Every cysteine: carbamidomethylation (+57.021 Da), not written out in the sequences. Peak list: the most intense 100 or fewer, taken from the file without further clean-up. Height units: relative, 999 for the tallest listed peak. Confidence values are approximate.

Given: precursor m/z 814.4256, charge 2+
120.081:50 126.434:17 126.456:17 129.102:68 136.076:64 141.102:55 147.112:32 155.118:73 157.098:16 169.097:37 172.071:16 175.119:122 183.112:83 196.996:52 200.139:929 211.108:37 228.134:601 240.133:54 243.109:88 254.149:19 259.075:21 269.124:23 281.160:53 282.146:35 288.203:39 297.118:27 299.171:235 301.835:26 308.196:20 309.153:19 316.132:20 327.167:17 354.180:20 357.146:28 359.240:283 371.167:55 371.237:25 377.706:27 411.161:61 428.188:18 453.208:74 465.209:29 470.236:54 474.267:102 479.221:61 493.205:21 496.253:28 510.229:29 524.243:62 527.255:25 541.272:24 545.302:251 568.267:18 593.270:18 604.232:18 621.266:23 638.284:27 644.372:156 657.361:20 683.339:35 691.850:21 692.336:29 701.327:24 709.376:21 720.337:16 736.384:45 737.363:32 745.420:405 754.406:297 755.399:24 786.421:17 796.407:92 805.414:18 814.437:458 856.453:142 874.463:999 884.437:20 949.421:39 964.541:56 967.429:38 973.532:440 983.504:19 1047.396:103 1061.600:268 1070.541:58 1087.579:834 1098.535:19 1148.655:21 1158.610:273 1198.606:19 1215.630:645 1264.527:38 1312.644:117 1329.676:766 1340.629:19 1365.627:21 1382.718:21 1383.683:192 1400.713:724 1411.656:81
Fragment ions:
172.071,internal-NG
175.119,y1
200.139,a2
211.108,b2-NH3
228.134,b2
243.109,internal-ANG
281.160,b3-H2O
282.146,b3-NH3
288.203,y2
299.171,b3
359.240,y3
453.208,b5-NH3
470.236,b5
474.267,y4
524.243,b6-NH3
541.272,b6
545.302,y5
638.284,b7-NH3
644.372,y6
691.850,y14-H2O 2+
737.363,b8-NH3
745.420,y7
805.414,precursor-H2O 2+
856.453,y8-H2O
874.463,y8
973.532,y9
1070.541,y10-NH3
1087.579,y10
1158.610,y11
1198.606,y12-NH3
1215.630,y12
1312.644,y13-NH3
1329.676,y13
1383.683,y14-NH3
1400.713,y14
Candidates:
1) NIANGANVETVADALR [0.99]
PTMs: none
Elemental formula: C67H114N22O25
Cleavages seen: 14 of 15
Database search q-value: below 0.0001

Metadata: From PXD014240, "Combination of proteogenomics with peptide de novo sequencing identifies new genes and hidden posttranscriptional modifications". Source species: Sordaria macrospora. Conditions of this sample: strain: R19027 (wild type); genotype: wild type; genome: PRJNA391581; material: mycelium; time: 7 days; medium: BMM liquid medium; method: trypsin digestion, pH 8. The proteins underwent trypsin digestion.